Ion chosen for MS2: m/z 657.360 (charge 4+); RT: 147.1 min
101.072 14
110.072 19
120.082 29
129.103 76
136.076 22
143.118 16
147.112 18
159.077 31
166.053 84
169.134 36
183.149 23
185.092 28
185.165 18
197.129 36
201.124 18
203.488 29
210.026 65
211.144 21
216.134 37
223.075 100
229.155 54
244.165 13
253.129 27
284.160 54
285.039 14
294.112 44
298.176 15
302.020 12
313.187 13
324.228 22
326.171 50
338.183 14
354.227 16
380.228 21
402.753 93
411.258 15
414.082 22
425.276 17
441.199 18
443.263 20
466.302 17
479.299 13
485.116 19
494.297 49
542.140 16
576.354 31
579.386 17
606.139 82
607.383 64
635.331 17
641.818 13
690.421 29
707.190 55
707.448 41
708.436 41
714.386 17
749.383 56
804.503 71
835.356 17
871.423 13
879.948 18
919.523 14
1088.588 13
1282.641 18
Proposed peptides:
1. SKPSKPSEPM(ox)LALDPIDPPGKPVPL, possible
2. SKPSKP(ox)SEPMLALDPIDPPGKPVPL, unlikely
3. SKPSKPSEP(ox)MLALDPIDPPGKPVPL, unlikely
4. SKP(ox)SKPSEPMLALDPIDPPGKPVPL, unlikely
Same sequence; the site is what is uncertain.
Species: Homo sapiens
Annotated peaks, assuming the first: 229.155 is y2, 425.276 is y4, 707.448 is y7, 354.227 is y7++, 804.503 is y8, 402.753 is y8++, 919.523 is y9, 216.134 is b2, 313.187 is b3, 635.331 is b12++, 749.383 is b14++, 211.144 is y2-H2O, 690.421 is y7-NH3, 326.171 is internal LDP, 380.228 is internal PPGK, 441.199 is internal DPID, 479.299 is internal PGKPV, 576.354 is internal PPGKPV

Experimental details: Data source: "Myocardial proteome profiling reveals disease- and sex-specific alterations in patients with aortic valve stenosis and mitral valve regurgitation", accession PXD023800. Sample from Homo sapiens. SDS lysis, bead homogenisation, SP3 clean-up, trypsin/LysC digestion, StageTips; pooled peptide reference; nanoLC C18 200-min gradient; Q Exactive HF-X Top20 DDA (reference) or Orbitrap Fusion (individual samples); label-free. Sample conditions: run type: pooled QC; method: Q Exactive HF-X, label-free data-dependent acquisition, unfractionated. The proteins were cleaved with trypsin. Spectra were acquired by HCD fragmentation.